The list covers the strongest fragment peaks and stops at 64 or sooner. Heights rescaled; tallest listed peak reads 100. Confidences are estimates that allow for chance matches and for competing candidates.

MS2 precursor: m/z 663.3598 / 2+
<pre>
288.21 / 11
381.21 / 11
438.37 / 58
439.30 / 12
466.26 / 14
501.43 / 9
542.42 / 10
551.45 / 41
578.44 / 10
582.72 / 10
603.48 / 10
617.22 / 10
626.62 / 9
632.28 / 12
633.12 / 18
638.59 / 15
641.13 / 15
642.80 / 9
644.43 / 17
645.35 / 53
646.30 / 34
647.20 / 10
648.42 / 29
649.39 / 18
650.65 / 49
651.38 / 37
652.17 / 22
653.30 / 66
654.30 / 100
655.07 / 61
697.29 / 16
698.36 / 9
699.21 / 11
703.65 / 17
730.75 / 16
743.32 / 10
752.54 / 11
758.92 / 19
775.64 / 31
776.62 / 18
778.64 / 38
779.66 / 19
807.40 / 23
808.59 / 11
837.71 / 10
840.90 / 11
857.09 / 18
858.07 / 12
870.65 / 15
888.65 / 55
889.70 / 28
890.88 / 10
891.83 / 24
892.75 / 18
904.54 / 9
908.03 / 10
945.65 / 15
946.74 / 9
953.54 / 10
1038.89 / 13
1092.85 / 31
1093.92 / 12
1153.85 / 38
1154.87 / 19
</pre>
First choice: ATDFLQVLGFSK
Probability correct: 0.99
Modifications: none
Calculated monoisotopic mass: 1324.7027 Da
Mass error: +1.8 ppm
Bond coverage: 9 of 11
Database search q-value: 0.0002
Protein match: NAD(P)H-quinone oxidoreductase subunit 1, chloroplastic (ndhA, F4YZD6)
Location: 11-22
Measured neutral mass: 1324.705 Da
Residues whose order the peaks leave open: A1-T2, S11-K12
Matched peaks: {"precursor-18(2+)": 654.30, "y4": 438.37, "b8": 888.65, "y6": 650.65, "y5": 551.45, "y10": 1153.85, "y7": 778.64, "b7": 775.64, "b10": 1092.85, "b8 13C": 889.70, "y8": 891.83, "y10 13C": 1154.87, "y7 13C": 779.66, "b7 13C": 776.62, "b8-18": 870.65, "b9": 945.65, "y9": 1038.89, "b10 13C": 1093.92, "y4 13C": 439.30, "b3": 288.21, "y3 or y7-18(2+)": 381.21, "b9 13C": 946.74}

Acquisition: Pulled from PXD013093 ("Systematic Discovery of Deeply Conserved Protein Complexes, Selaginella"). Derived from Selaginella moellendorffii. Sample details: run type: fraction series; material: green tissue; extract: native protein extract, size exclusion chromatography; fraction: SEC fraction 12. Enzyme used for proteolysis: trypsin. Mass spectrometer: Orbitrap Fusion Lumos. Expect fragment mass errors of up to 0.5 m/z.